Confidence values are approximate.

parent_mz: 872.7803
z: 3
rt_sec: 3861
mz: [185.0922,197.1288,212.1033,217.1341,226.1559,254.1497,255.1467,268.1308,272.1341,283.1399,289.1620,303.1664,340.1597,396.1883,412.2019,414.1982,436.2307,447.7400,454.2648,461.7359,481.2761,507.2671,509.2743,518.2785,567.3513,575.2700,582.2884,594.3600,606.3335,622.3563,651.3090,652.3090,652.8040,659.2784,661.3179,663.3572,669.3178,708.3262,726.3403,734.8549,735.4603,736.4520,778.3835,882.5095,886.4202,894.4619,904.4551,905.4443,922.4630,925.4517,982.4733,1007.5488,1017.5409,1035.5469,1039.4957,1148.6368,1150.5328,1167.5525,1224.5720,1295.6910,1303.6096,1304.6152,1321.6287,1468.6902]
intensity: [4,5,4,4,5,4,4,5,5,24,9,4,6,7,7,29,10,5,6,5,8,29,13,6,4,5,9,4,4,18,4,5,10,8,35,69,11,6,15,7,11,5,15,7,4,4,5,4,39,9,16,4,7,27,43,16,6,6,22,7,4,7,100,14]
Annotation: 289.16: y2 | 436.23: y3 | 507.27: y4 | 606.33: y5 | 663.36: y6 | 778.38: y7 | 925.45: y8 | 982.47: y9 | 1039.50: y10 | 1167.55: y11 | 1224.57: y12 | 1321.63: y13 | 661.32: y13++ | 1468.69: y14 | 734.85: y14++ | 185.09: b2 | 414.20: b4 | 582.29: b6 | 669.32: b7 | 726.34: b8 | 922.46: b10 | 1035.55: b11 | 1148.64: b12 | 1295.69: b13 | 272.13: y2-NH3 | 1150.53: y11-NH3 | 575.27: y11-H2O++ | 1303.61: y13-H2O | 652.31: y13-H2O++ | 652.80: y13-NH3++ | 268.13: b3-H2O | 396.19: b4-H2O | 651.31: b7-H2O | 708.33: b8-H2O | 904.46: b10-H2O | 905.44: b10-NH3 | 1017.54: b11-H2O | 894.46: a10 | 1007.55: a11 | 197.13: internal PV | 254.15: internal GPV | 283.14: internal PGQ | 340.16: internal PGQG | 509.27: internal PASGPV
Suggested sequence: PSTQPASGPVLLFPGQGGFDGVAFNR 0.99
Modified residues: none; Theoretical neutral mass: 2615.3132 Da; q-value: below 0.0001; Measured neutral mass: 2615.319 Da

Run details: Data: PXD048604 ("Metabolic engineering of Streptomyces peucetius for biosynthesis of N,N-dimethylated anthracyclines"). The specimen is from Streptomyces peucetius subsp. caesius. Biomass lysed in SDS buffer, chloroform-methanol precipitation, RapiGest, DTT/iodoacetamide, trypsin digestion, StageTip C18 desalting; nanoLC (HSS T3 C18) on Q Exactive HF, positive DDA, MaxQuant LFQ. Proteins were subjected to digestion with trypsin. Tandem mass spectra were obtained on Q Exactive HF by means of HCD fragmentation.